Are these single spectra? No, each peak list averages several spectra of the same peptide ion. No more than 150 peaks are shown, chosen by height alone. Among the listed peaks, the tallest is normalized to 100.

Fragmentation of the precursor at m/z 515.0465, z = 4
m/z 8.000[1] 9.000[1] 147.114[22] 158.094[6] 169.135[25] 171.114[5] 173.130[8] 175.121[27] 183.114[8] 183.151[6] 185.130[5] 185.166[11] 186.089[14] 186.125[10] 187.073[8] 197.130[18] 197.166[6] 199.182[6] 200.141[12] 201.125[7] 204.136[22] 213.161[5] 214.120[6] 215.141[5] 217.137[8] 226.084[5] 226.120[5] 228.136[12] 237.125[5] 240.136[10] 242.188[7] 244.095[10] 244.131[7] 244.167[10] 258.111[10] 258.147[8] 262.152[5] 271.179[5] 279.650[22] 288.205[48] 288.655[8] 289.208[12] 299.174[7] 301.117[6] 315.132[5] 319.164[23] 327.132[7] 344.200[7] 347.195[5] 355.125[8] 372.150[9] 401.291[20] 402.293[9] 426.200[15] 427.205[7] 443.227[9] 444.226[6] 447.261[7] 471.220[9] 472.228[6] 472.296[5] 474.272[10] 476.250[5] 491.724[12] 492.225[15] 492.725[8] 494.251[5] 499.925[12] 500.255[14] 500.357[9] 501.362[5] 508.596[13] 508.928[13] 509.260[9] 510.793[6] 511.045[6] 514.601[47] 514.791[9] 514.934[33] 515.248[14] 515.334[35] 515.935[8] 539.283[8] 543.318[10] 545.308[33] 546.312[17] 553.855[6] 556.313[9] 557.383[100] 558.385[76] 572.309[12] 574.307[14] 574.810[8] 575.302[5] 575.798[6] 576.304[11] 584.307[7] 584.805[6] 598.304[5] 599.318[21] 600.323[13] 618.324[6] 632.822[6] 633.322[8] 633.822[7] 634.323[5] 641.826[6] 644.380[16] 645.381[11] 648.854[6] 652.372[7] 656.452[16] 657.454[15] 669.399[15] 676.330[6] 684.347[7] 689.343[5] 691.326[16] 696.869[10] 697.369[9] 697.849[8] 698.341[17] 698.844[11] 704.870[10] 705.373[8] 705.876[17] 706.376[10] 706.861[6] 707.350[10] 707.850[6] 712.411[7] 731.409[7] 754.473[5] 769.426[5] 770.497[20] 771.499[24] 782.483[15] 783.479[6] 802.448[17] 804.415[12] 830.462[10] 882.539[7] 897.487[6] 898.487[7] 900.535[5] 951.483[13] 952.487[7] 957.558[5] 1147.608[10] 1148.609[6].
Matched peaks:
- 147.114: y1
- 204.136: y2
- 319.164: y3
- 447.261: y4
- 576.304: y5
- 288.655: y5^2
- 691.326: y6
- 804.415: y7
- 951.483: y8
- 476.250: y8^2
- 1147.608: y10
- 574.307: y10^2
- 242.188: b2
- 556.313: b5
- 669.399: b6
- 782.483: b7
- 553.855: b10^2
- 186.125: y2-H2O
- 279.650: y5-H2O^2
- 539.283: b5-NH3
- 652.372: b6-NH3
- 510.793: precursor-NH3^4
- 299.174: int(LNA)
- 315.132: int(NAE)
- 344.200: int(PVF)
- 472.296: int(KPVF)
- 572.309: int(PVFLD)
- 511.045: precursor-NH3^4 13C
- 574.810: y10^2 13C
- 575.302: y10^2 13C2
- 575.798: y10^2 13C3
- 783.479: b7 13C
- 952.487: y8 13C
- 1148.609: y10 13C
Rank 1: KLNAEIIKPVFLDEKN[Deamidated]GK
Confidence: 99%
Mods: deamidation on N16 | Formula: C94H157N23O28 | Calculated monoisotopic mass: 2056.1568 Da | Cleavages seen: 13 of 17 | Organism: Escherichia coli

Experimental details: Derived from Escherichia coli. Fragmentation method: HCD.